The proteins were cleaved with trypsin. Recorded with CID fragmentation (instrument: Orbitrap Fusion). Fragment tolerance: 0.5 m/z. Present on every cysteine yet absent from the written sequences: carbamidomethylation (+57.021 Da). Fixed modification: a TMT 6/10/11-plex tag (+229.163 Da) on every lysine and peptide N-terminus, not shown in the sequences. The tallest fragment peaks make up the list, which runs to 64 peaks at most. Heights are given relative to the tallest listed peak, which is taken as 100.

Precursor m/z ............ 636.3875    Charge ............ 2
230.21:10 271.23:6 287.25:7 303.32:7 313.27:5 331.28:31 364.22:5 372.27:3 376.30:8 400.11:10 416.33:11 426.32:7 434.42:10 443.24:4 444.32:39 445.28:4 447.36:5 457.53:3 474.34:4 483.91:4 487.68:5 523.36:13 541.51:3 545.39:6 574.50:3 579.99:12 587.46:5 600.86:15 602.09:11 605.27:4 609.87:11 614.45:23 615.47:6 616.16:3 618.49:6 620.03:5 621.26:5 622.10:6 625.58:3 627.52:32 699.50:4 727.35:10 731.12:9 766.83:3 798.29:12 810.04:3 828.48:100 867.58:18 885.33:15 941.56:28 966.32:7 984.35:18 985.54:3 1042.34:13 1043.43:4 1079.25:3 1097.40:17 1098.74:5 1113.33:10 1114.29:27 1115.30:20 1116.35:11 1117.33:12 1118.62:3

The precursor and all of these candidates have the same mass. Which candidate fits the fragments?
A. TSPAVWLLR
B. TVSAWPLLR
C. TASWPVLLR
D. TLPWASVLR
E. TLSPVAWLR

D fits best.

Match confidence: near certain, 99%
Marked peaks:
m/z 271.23: y2-NH3
m/z 303.32: a1
m/z 331.28: b1
m/z 416.33: a2
m/z 426.32: b2-H2O
m/z 444.32: b2
m/z 445.28: b2 13C
m/z 474.34: y4
m/z 523.36: b3-H2O
m/z 545.39: y5
m/z 627.52: p-H2O^2
m/z 727.35: b4
m/z 731.12: y6
m/z 798.29: b5
m/z 828.48: y7
m/z 885.33: b6
m/z 941.56: y8
m/z 984.35: b7
m/z 985.54: b7 13C
m/z 1097.40: b8